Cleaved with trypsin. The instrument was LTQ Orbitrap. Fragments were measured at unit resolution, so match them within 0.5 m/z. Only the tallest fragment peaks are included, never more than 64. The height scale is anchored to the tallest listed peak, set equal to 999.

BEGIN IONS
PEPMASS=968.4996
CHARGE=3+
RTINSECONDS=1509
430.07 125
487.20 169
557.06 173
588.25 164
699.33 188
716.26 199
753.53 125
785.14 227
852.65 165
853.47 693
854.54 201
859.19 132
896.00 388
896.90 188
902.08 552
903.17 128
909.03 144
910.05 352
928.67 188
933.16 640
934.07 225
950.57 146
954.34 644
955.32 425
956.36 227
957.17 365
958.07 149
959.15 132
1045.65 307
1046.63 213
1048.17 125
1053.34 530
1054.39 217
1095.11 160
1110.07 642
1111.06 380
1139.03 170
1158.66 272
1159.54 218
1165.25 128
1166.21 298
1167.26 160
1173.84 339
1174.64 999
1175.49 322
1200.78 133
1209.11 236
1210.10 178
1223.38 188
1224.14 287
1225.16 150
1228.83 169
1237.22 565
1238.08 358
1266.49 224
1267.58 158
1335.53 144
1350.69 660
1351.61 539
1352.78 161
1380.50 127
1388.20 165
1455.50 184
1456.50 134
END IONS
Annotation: 430.07: y4, 487.20: y5, 557.06: b5, 588.25: y6, 716.26: y7, 753.53: b14^2, 785.14: y15^2, 853.47: y8, 854.54: y8 13C, 902.08: y25^3, 928.67: y18^2, 954.34: y9, 955.32: y9 13C, 1045.65: y20^2, 1053.34: y10, 1054.39: y10 13C, 1110.07: y21^2, 1158.66: b21^2, 1173.84: y22^2, 1209.11: b22^2, 1223.38: y23^2, 1335.53: b12, 1350.69: b25^2, 1455.50: y14, 1456.50: y14 13C
Sequences that fit:
#1 SIEQVKEYASSILGMTLVTHQTGPEGK, almost certain
Formula: C126H207N33O43S; Mass error: +0.8 ppm; Backbone bonds with an ion: 17 of 26; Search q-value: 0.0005; Neutral mass: 2902.477 Da